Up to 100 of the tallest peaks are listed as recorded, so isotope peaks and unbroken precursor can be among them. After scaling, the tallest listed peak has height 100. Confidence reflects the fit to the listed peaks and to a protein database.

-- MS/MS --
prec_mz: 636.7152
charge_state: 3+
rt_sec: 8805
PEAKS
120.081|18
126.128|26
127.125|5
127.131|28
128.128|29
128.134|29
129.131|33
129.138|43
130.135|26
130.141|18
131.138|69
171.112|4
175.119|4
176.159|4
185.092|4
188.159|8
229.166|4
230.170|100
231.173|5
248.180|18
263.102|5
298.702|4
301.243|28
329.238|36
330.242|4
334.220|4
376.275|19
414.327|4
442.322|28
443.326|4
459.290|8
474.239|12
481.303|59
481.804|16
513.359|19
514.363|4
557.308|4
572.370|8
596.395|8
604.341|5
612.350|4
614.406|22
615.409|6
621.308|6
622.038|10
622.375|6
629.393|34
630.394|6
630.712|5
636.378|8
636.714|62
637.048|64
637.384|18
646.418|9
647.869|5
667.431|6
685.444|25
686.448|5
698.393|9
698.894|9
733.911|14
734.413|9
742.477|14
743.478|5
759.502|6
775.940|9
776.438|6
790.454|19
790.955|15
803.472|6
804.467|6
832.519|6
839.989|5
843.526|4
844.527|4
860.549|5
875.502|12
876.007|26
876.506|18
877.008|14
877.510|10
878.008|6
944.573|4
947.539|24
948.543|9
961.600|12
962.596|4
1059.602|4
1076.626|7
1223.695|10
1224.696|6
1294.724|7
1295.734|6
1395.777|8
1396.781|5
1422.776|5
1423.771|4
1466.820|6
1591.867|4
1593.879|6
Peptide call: (+229.16)-VLATAFDTTLGGRK(+229.16) (almost certain, 99%)
Molecular formula: C80[13C]8H148N20[15N]2O24
Theoretical neutral mass: 1907.1246 Da
Error: -0.4 ppm
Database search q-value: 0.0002
Taxon: Homo sapiens
Measured neutral mass: 1907.124 Da
Order not shown by the fragments: G11-R13
Peak annotations:
  120.081 imm. F
  126.128 reporter ion
  127.125 reporter ion
  127.131 reporter ion
  128.128 reporter ion
  128.134 reporter ion
  129.131 reporter ion
  129.138 reporter ion
  130.135 reporter ion
  130.141 reporter ion
  131.138 reporter ion
  171.112 int LG
  230.170 intact tag
  231.173 intact tag isotope
  263.102 int FD
  301.243 a1
  329.238 b1
  330.242 b1 isotope
  376.275 y1
  414.327 a2
  442.322 b2
  443.326 b2 isotope
  481.303 y7(2+)
  481.804 y7(2+) isotope
  513.359 b3
  514.363 y2-18
  572.370 y3-17
  596.395 b4-18
  612.350 y9(2+)
  614.406 b4
  615.409 b4 isotope
  629.393 y4-17
  630.394 y4-17 isotope
  630.712 parent-18(3+)
  636.714 parent(3+)
  637.048 parent(3+) isotope
  637.384 parent(3+) 2nd isotope
  646.418 y4
  647.869 y10(2+)
  667.431 b5-18
  685.444 b5
  686.448 b5 isotope
  698.393 y11(2+)
  698.894 y11(2+) isotope
  733.911 y12(2+)
  734.413 y12(2+) isotope
  742.477 y5-17
  743.478 y5-17 isotope
  759.502 y5
  790.454 y13(2+)
  790.955 y13(2+) isotope
  832.519 b6
  843.526 y6-17
  844.527 y6-17 isotope
  860.549 y6
  944.573 y7-17
  947.539 b7
  948.543 b7 isotope
  961.600 y7
  962.596 y7 isotope
  1059.602 y8-17
  1076.626 y8
  1223.695 y9
  1224.696 y9 isotope
  1294.724 y10
  1295.734 y10 isotope
  1395.777 y11
  1396.781 y11 isotope
  1466.820 y12

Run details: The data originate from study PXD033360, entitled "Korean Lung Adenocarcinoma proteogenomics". The sample was sourced from Homo sapiens. The sample: material: lung tissue; clinical group: never-smoker lung adenocarcinoma without EGFR or ALK alteration; extract: tryptic peptides, high-pH reversed-phase fraction, global proteome; fraction: 3. Digested with trypsin. Instrument: Q Exactive; fragmentation: HCD.